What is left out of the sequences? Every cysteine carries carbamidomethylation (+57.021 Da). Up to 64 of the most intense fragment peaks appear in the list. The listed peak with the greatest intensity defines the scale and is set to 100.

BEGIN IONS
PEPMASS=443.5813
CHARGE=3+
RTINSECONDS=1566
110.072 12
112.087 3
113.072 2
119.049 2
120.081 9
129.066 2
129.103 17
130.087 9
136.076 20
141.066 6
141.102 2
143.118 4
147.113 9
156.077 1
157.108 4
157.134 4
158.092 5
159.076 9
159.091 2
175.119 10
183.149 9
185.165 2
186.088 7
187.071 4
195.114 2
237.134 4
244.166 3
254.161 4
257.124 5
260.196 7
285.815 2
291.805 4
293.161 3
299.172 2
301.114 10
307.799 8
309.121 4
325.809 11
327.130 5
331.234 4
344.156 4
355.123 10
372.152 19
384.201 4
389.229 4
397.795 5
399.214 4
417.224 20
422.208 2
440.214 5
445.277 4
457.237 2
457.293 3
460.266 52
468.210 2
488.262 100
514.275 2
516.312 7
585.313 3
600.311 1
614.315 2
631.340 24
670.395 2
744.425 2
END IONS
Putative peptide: RPYAPIN(deam)ANAIK
Est. probability: 98%
Other candidates: none close
Chemical formula: C60H97N17O17; Precursor error: -2.1 ppm; Share of listed intensity explained: 71%; Taxon: Homo sapiens; Observed mass: 1327.722 Da; Residues the ladder does not order: R1-P2
Fragment annotation:
147.113 y1
260.196 y2
331.234 y3
445.277 y4
516.312 y5
631.340 y6
744.425 y7
254.161 b2
417.224 b3
488.262 b4
585.313 b5
293.161 b5 2+
129.103 y1-H2O
130.087 y1-NH3
614.315 y6-NH3
237.134 b2-NH3
399.214 b3-H2O
389.229 a3
460.266 a4
158.092 AN-CO internal
159.076 N(deam)A-CO internal
186.088 AN internal
187.071 N(deam)A internal
257.124 ANA internal
299.172 NAI internal
301.114 N(deam)AN internal
372.152 N(deam)ANA internal
112.087 immonium R-NH3
136.076 immonium Y

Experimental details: Sample organism: Homo sapiens. The sample: strain: HUVEC (primary human umbilical vein endothelial cells); material: endothelial cells; treatment: interleukin 1-beta; extract: nuclear protein fraction; method: label-free DDA, Q Exactive. Protein digestion was performed with trypsin. The data were collected using HCD fragmentation.